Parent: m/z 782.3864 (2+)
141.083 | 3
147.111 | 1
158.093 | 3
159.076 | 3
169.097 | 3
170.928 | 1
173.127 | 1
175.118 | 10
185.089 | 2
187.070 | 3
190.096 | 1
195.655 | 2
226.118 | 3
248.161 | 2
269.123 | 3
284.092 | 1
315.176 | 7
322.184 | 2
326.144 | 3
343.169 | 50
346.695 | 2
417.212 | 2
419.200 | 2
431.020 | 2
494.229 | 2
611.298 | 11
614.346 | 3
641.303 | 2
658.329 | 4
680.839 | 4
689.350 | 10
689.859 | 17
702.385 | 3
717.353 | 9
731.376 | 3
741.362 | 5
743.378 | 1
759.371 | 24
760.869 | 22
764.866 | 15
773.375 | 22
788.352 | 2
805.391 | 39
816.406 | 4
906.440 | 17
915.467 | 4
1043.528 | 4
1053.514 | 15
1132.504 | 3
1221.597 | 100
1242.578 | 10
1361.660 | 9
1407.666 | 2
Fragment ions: 1221.597: y11, 343.169: b3, 805.391: y7, 759.371: b7, 773.375: precursor-H2O^2, 906.440: y8, 1053.514: y9, 611.298: y11^2, 689.350: y12^2, 175.118: y1, 1242.578: b12, 315.176: a3, 741.362: b7-H2O, 658.329: b6, 680.839: y12-NH3^2, 731.376: a7, 187.070: b2, 159.076: a2, 226.118: internal PQ, 169.097: internal PA, 158.093: y1-NH3, 326.144: b3-NH3, 788.352: y7-NH3, 641.303: b6-NH3, 494.229: b5-NH3, 417.212: internal PAFT, 419.200: y3-NH3, 322.184: y2
Interpretation: GERPAFTPQSGNFR
Certainty: confident, 99%
Mass error: -0.5 ppm
Bonds covered: 7 of 13
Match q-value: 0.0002
Looks chimeric with: EGDSMQVDSPAAVEK [z=2] - 147.111: y1, 614.346: y6, 816.406: y8, 915.467: y9, 1043.528: y10

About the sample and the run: Organism of origin: Arabidopsis thaliana. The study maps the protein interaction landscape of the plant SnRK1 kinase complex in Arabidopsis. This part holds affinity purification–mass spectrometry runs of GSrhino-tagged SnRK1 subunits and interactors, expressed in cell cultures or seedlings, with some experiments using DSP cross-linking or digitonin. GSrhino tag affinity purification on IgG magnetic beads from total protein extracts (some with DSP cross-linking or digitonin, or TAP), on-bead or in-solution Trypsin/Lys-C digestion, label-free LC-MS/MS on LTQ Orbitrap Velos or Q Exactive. The protease used was trypsin.